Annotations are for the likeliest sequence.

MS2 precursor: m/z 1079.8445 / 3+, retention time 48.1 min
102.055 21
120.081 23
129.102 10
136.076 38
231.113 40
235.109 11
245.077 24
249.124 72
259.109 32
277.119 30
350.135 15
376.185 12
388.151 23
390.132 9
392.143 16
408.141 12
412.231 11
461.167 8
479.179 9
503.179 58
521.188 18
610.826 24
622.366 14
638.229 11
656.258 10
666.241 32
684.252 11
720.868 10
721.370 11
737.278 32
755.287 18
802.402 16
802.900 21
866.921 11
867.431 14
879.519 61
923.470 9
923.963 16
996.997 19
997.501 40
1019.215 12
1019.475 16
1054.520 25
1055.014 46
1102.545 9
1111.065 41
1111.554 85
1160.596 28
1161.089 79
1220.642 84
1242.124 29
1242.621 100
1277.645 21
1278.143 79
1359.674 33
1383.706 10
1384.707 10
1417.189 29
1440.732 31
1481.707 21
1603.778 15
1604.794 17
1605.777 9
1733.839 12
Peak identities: 102.055 = a1; 120.081 = imm. F; 129.102 = y1-H2O; 136.076 = imm. Y; 235.109 = int(YA); 245.077 = int(ED); 249.124 = a2; 259.109 = b2-H2O; 277.119 = b2; 350.135 = int(DYA); 376.185 = int(LDF); 388.151 = b3-H2O; 390.132 = int(EDY-H2O); 392.143 = int(FED); 408.141 = int(EDY); 412.231 = y3; 479.179 = int(EDYA); 503.179 = b4-H2O; 521.188 = b4; 610.826 = y10^2; 622.366 = y5; 656.258 = a5; 666.241 = b5-H2O; 684.252 = b5; 720.868 = y12^2; 721.370 = y12^2 iso1; 737.278 = b6-H2O; 755.287 = b6; 802.402 = y13^2; 802.900 = y13^2 iso1; 866.921 = y14^2; 879.519 = y7; 923.470 = y15^2; 996.997 = y16^2; 997.501 = y16^2 iso1; 1054.520 = y17^2; 1055.014 = y17^2 iso1; 1102.545 = y18-NH3^2; 1111.065 = y18^2; 1160.596 = y19^2; 1220.642 = y10; 1242.124 = y20^2; 1277.645 = y21^2; 1383.706 = y11; 1384.707 = y11 iso1; 1440.732 = y12; 1603.778 = y13; 1604.794 = y13 iso1
Possible peptides:
* EFEDYAYVLDFLEYGYPEDTRPLHQK: almost certain
Modified residues: none; Molecular formula: C151H209N33O47; Error: +4.3 ppm; Protein match: Conserved hypothetical archaeal protein (MMP0091, Q6M127); Neutral mass: 3236.512 Da; Order taken from the database: E1-F2, E3-D4, P17-D19, T20-R21, P22-L23, H24-K26

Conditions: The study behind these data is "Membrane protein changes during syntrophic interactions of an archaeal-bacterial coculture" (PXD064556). Species listed for the study: Nitratidesulfovibrio vulgaris str. Hildenborough and Methanococcus maripaludis S2. Sample conditions: treatment: monoculture; material: whole cells; medium: CCMA medium, anaerobic, 37 °C; time: stationary phase. Protease for the digest: trypsin. MS instrument: Orbitrap Exploris 480 | fragmentation: HCD.